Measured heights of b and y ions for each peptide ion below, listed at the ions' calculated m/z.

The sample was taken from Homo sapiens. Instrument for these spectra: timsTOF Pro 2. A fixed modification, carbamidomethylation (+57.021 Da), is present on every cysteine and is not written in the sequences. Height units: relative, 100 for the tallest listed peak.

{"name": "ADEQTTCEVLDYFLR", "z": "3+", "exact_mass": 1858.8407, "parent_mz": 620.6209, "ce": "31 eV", "peak_list": [[288.2030, 59, "y2"], [435.2714, 52, "y3"], [444.1725, 38, "b4"], [545.2202, 45, "b5"], [598.3348, 55, "y4"], [646.2679, 29, "b6"], [713.3617, 100, "y5"], [806.2985, 48, "b7"], [826.4457, 37, "y6"], [925.5142, 49, "y7"], [935.3411, 25, "b8"], [1034.4095, 35, "b9"], [1054.5568, 51, "y8"]]}

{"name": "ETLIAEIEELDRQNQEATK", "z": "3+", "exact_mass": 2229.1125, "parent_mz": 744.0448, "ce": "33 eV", "peak_list": [[457.2657, 41, "b4"], [657.3454, 44, "b6"], [666.3311, 94, "y11++"], [690.3417, 51, "y6"], [730.8524, 58, "y12++"], [787.3945, 62, "y13++"], [851.9158, 66, "y14++"], [887.4343, 100, "y15++"], [943.9763, 37, "y16++"], [1000.5184, 87, "y17++"]]}

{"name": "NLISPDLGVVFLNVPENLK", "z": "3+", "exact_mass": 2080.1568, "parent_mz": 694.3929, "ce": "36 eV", "peak_list": [[341.2183, 100, "b3"], [350.2054, 37, "y6++"], [374.2398, 43, "y3"], [428.2504, 54, "b4"], [600.3351, 79, "y5"], [640.3301, 47, "b6"], [699.4036, 58, "y6"], [810.4356, 35, "b8"], [813.4465, 65, "y7"], [827.4642, 28, "y15++"], [909.5040, 46, "b9"], [926.5306, 29, "y8"], [927.5222, 35, "y17++"], [1008.5724, 39, "b10"], [1073.5990, 32, "y9"], [1155.6409, 21, "b11"], [1172.6674, 10, "y10"], [1271.7358, 30, "y11"], [1328.7572, 32, "y12"], [1382.7678, 28, "b13"]]}

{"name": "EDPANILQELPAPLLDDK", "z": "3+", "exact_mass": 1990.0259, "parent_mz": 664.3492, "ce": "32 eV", "peak_list": [[413.1667, 43, "b4"], [527.2096, 100, "b5"], [640.2937, 53, "b6"], [700.3876, 41, "y6"], [753.3777, 41, "b7"], [771.4247, 58, "y7"], [868.4775, 93, "y8"], [873.9855, 34, "y16++"], [981.5615, 67, "y9"], [1010.4789, 38, "b9"]]}

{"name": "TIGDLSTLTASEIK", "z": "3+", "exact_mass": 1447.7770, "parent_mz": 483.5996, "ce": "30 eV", "peak_list": [[387.1874, 51, "b4"], [389.2395, 100, "y3"], [476.2715, 55, "y4"], [547.3086, 70, "y5"], [648.3563, 77, "y6"], [688.3512, 8, "b7"], [761.4404, 41, "y7"], [862.4880, 42, "y8"], [949.5201, 49, "y9"]]}

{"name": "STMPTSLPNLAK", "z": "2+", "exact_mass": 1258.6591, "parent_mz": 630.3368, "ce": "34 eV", "peak_list": [[320.1275, 3, "b3"], [331.2340, 7, "y3"], [417.1802, 5, "b4"], [445.2769, 11, "y4"], [518.2279, 7, "b5"], [542.3297, 44, "y5"], [655.4138, 9, "y6"], [742.4457, 19, "y7"], [815.3968, 7, "b8"], [843.4935, 15, "y8"], [940.5462, 100, "y9"], [1042.5238, 5, "b10"], [1071.5867, 3, "y10"]]}

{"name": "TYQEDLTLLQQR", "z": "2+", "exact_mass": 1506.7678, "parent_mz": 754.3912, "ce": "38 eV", "peak_list": [[393.1768, 12, "b3"], [544.3202, 77, "y4"], [637.2464, 29, "b5"], [750.3304, 32, "b6"], [758.4519, 100, "y6"], [871.5359, 55, "y7"], [986.5629, 33, "y8"], [1115.6055, 41, "y9"]]}

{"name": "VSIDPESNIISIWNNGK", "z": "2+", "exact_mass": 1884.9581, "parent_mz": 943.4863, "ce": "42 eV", "peak_list": [[618.2994, 36, "y5"], [641.3141, 50, "b6"], [728.3461, 37, "b7"], [731.3835, 35, "y6"], [818.4155, 42, "y7"], [842.3890, 26, "b8"], [931.4996, 25, "y8"], [955.4731, 100, "b9"], [1044.5836, 25, "y9"], [1155.5892, 41, "b11"], [1268.6732, 33, "b12"], [1699.8650, 28, "y15"]]}

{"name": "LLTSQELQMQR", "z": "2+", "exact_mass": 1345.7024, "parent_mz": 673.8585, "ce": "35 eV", "peak_list": [[227.1754, 75, "b2"], [434.2180, 60, "y3"], [543.3137, 69, "b5"], [562.2766, 100, "y4"], [672.3563, 46, "b6"], [675.3607, 69, "y5"], [785.4404, 53, "b7"], [804.4033, 12, "y6"], [932.4619, 81, "y7"], [1019.4938, 39, "y8"], [1120.5415, 38, "y9"]]}

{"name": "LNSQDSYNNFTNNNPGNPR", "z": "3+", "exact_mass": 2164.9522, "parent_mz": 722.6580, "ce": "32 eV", "peak_list": [[228.1343, 56, "b2"], [270.6481, 73, "y5++"], [272.1717, 95, "y2"], [315.1663, 57, "b3"], [386.2146, 52, "y3"], [441.7125, 86, "y8++"], [443.2249, 48, "b4"], [443.2361, 68, "y4"], [492.2363, 83, "y9++"], [540.2889, 100, "y5"], [558.2518, 92, "b5"], [645.2839, 38, "b6"], [654.3318, 46, "y6"], [761.3451, 27, "y13++"], [768.3747, 61, "y7"], [808.3472, 58, "b7"], [882.4177, 60, "y8"], [922.3901, 51, "b8"], [983.4653, 40, "y9"], [1036.4330, 57, "b9"], [1130.5337, 27, "y10"], [1183.5015, 41, "b10"], [1244.5767, 34, "y11"], [1358.6196, 30, "y12"]]}